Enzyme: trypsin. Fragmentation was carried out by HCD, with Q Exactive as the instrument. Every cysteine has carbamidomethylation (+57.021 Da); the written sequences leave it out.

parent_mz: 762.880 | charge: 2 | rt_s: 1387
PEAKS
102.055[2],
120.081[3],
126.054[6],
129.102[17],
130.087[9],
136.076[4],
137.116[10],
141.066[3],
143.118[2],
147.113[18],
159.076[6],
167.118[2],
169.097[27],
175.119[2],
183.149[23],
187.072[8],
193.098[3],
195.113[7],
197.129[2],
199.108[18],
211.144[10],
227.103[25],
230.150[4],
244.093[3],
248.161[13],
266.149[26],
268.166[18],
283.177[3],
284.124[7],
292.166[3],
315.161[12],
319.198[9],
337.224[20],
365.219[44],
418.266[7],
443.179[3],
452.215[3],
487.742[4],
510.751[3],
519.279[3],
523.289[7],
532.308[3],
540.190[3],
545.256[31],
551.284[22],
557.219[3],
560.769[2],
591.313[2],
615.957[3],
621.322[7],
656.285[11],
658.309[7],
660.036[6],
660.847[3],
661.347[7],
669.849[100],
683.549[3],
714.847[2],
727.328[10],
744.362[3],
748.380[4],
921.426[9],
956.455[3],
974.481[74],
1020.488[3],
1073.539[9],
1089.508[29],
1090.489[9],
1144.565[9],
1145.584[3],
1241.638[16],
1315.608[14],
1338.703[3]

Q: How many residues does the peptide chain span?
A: It contains 15 residues.

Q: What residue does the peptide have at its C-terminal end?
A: Residue: lysine (K).

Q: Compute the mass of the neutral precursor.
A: Neutral mass = 2 × (m/z − 1.00728) = 1523.745 Da.

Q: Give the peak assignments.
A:
- y1, 147.113
- y2, 248.161
- y3, 319.198
- y4, 418.266
- y5, 532.308
- y6, 661.347
- y7, 748.380
- y9, 974.481
- y9²⁺, 487.742
- y10, 1073.539
- y12, 1241.638
- y12²⁺, 621.322
- y13, 1338.703
- y13²⁺, 669.849
- b2, 187.072
- b3, 284.124
- b5, 452.215
- b6, 551.284
- y1-H2O, 129.102
- y1-NH3, 130.087
- y2-H2O, 230.150
- y13-H2O²⁺, 660.847
- a2, 159.076
- a6, 523.289
- int PP-CO, 167.118
- int PA, 169.097
- int PP, 195.113
- int VP, 197.129
- int EP-CO, 199.108
- int EP, 227.103
- int EN, 244.093
- int PPA, 266.149
- int PAV, 268.166
- int PPAV, 365.219
- int PESE, 443.179
- int PESEN, 557.219
- int PPAVPE, 591.313
- int PESENV, 656.285
- imm(E), 102.055

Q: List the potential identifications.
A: GEPPAVPESENVATK (prob. 0.99)

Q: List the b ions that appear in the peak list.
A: b2, b3, b5 and b6.